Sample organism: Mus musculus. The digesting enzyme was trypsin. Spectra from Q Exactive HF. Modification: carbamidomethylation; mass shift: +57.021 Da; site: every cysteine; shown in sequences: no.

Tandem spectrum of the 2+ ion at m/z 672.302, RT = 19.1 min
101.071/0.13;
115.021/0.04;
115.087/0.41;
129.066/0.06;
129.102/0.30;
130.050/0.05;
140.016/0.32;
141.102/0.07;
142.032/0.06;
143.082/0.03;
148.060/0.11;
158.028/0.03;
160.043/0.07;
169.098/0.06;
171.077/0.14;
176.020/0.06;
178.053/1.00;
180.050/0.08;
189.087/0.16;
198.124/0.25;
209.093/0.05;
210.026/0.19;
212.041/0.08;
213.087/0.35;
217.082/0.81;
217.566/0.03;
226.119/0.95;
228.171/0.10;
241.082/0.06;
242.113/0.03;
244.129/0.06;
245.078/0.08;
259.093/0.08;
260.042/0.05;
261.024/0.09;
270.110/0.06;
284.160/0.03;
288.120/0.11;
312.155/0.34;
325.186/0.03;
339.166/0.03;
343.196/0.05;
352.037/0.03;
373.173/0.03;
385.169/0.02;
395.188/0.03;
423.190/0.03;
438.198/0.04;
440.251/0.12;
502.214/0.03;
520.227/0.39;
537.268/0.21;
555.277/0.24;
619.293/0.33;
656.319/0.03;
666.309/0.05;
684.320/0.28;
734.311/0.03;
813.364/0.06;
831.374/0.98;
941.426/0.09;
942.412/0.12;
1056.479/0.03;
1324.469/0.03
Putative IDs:
1. TDAPQPDVKDEE [0.99]
Matched intensity: 48% | Bond coverage: 8 of 11 | Cleavage: one end was not made by the enzyme | Order not shown by the fragments: T1-D2, K9-E11
Assignments:
* 148.060 = y1 +E
* 520.227 = y4 +KDE
* 619.293 = y5 +V
* 734.311 = y6 +D
* 831.374 = y7 +P
* 1056.479 = y9 +PQ
* 217.082 = b2 +TD
* 288.120 = b3 +A
* 385.169 = b4 +P
* 130.050 = y1-H2O
* 259.093 = y2-H2O
* 502.214 = y4-H2O
* 813.364 = y7-H2O
* 941.426 = y8-H2O
* 942.412 = y8-NH3
* 270.110 = b3-H2O
* 189.087 = a2
* 312.155 = PDV internal
* 343.196 = DVK internal
* 373.173 = KDE internal
* 438.198 = PQPD internal
* 440.251 = PDVK internal
* 537.268 = PQPDV internal
* 555.277 = PDVKD internal
* 684.320 = PDVKDE internal
* 101.071 = Imm-Q